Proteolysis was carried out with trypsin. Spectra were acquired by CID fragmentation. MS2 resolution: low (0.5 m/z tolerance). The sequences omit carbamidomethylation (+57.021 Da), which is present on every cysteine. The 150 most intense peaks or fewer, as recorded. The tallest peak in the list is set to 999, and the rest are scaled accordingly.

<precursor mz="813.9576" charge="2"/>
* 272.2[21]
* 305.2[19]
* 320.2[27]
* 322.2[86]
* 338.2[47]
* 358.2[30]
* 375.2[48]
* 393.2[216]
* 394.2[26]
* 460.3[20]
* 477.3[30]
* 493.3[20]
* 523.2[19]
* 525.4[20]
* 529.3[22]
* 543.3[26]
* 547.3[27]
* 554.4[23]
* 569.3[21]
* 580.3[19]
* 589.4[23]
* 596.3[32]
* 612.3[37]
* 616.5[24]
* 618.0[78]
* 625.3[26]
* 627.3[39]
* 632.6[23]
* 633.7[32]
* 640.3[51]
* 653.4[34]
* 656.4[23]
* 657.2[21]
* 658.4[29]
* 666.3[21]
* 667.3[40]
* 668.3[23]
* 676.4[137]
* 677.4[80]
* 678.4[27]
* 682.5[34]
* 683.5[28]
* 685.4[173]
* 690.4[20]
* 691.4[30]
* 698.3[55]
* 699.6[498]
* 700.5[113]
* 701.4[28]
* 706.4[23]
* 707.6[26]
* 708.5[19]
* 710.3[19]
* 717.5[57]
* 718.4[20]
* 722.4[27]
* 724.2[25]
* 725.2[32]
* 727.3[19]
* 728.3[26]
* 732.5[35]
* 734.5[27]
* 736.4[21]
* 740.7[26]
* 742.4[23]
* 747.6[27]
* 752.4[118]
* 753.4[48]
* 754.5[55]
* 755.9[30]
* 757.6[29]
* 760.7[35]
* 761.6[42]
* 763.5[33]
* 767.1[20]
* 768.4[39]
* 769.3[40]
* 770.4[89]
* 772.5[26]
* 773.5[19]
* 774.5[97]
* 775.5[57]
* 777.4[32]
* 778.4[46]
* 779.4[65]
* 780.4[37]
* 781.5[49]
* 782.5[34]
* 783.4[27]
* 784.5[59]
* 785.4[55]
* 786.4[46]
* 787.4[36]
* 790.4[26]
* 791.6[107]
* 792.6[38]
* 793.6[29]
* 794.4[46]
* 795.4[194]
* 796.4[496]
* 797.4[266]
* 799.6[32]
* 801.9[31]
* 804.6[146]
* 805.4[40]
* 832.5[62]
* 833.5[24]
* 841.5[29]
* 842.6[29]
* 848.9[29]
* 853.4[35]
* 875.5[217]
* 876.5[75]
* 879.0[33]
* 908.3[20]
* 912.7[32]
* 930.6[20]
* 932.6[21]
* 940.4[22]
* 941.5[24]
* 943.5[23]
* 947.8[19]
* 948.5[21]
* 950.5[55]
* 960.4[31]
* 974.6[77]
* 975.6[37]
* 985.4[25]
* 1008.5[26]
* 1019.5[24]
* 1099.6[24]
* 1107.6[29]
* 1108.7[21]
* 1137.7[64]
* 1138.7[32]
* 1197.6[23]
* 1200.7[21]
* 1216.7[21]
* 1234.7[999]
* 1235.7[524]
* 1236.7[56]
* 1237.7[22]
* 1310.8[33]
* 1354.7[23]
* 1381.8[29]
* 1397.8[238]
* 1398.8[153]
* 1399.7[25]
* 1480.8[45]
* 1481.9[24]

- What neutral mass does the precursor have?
  Applying (m/z − 1.00728) × 2 yields 1625.901 Da.

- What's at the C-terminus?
  That is lysine (K).

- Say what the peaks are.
  y6 616.5 | y7 717.5 | y8 774.5 | y9 875.5 | y10 974.6 | y11 1137.7 | y12 1234.7 | y13 1397.8 | y13++ 699.6 | b3 393.2 | b5 653.4 | b6 752.4 | b11 1197.6 | b12 1310.8 | b13 1381.8 | b14 1480.8 | y12-H2O 1216.7 | b3-H2O 375.2 | b6-H2O 734.5 | b3 isotope 394.2 | y7 isotope 718.4 | b6 isotope 753.4 | y8 isotope 775.5 | y9 isotope 876.5 | y10 isotope 975.6 | y11 isotope 1138.7 | y12 isotope 1235.7 | y13 isotope 1398.8 | b14 isotope 1481.9

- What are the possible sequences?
    TKYPYVTGTSVLAVK (confidence 99%)

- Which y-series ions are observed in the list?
  y6, y7, y8, y9, y10, y11, y12 and y13.